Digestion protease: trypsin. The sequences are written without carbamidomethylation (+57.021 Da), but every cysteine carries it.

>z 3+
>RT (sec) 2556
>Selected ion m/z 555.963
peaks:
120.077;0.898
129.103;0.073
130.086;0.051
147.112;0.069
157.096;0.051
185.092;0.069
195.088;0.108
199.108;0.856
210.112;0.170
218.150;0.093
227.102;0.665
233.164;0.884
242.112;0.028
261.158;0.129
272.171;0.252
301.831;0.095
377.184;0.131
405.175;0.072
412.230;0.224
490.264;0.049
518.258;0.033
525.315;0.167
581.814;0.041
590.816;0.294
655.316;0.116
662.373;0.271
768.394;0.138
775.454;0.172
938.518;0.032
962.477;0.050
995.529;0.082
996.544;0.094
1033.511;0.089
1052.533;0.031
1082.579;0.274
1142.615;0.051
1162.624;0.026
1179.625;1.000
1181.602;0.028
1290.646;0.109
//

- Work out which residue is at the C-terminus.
  K, lysine.

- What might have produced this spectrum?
  FLPEPSGYLHIGHAK
ID confidence: 99%

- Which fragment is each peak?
  147.11 -> y1 +K, 218.15 -> y2 +A, 412.23 -> y4 +GH, 525.32 -> y5 +I, 662.37 -> y6 +H, 775.45 -> y7 +L, 938.52 -> y8 +Y, 995.53 -> y9 +G, 1082.58 -> y10 +S, 1179.63 -> y11 +P, 261.16 -> b2 +FL, 129.10 -> y1-H2O, 130.09 -> y1-NH3, 1290.65 -> y12-H2O, 233.16 -> a2, 157.10 -> int PS-CO, 185.09 -> int PS, 195.09 -> int GH, 199.11 -> int PE-CO, 227.10 -> int PE, 242.11 -> int PSG, 405.18 -> int PSGY, 518.26 -> int PSGYL, 655.32 -> int PSGYLH